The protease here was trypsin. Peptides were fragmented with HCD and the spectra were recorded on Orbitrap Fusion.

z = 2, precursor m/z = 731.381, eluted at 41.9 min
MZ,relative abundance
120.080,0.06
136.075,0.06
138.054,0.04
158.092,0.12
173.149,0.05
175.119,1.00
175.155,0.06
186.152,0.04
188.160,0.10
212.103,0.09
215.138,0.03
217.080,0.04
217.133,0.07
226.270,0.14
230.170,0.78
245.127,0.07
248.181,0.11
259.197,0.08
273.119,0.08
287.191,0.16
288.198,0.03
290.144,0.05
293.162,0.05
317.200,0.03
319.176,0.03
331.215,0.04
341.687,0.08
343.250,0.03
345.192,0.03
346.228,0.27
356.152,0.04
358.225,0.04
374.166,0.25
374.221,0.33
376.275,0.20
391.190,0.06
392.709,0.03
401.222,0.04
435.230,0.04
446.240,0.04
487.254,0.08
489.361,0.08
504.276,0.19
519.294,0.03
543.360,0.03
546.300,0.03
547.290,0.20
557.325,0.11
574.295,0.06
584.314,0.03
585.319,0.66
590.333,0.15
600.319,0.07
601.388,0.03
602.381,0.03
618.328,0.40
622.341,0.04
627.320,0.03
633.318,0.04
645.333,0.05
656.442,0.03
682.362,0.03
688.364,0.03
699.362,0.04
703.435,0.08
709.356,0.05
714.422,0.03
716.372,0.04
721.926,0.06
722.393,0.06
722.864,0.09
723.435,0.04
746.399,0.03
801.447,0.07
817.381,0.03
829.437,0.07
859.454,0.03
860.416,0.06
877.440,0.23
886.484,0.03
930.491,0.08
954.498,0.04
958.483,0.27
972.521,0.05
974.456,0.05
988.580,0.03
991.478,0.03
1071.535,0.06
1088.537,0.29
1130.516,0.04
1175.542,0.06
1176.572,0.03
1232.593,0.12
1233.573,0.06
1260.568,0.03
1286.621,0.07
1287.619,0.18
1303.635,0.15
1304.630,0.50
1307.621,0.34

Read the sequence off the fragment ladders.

The precursor at m/z 731.381 with charge 2+ has a neutral mass of 1460.747 Da.

Take water plus a proton (19.018) as the start and read the y series from the C-terminus:
y1 175.119: +156.101 = R
y2 290.144: +115.025 = D
y3 391.190: +101.046 = T
y4 504.276: +113.086 = L/I
y5 633.318: +129.042 = E
y7 877.440: +244.122 = a gap consistent with F + P, or L/I + M
y8 991.478: +114.038 = N
y9 1088.537: +97.059 = P
Whole peptide (MH+) minus the last y ion: 373.22 = a gap consistent with G + S, after taking off the terminal +229.16

b-ion ladder, read starting at the N-terminus, from a single proton (1.007):
b1 287.191: +286.184 = G with the terminal +229.16
b2 374.221: +87.030 = S
b4 585.319: +211.098 = a gap consistent with N + P
b5 682.362: +97.043 = P
b6 829.437: +147.075 = F
b7 958.483: +129.046 = E

The matched peptide reads [TMT6plex]-GSPNPFEITDR and has a calculated mass of 1460.746 Da. Caveat: nothing in these steps tells L from I.

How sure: confident, 99%
Ions assigned: 120.08 [imm. F], 158.09 [y1-17], 175.12 [y1], 212.10 [internal PN], 215.14 [internal IT], 217.08 [internal TD], 217.13 [internal PF-28], 230.17 [whole tag], 245.13 [internal PF], 259.20 [a1], 273.12 [y2-17], 287.19 [b1], 290.14 [y2], 346.23 [a2], 374.17 [y3-17], 374.22 [b2], 391.19 [y3], 487.25 [y4-17], 504.28 [y4], 557.33 [a4], 585.32 [b4], 633.32 [y5], 682.36 [b5], 722.86 [p-17^2], 801.45 [a6], 829.44 [b6], 860.42 [y7-17], 877.44 [y7], 958.48 [b7], 974.46 [y8-17], 991.48 [y8], 1088.54 [y9], 1287.62 [b10]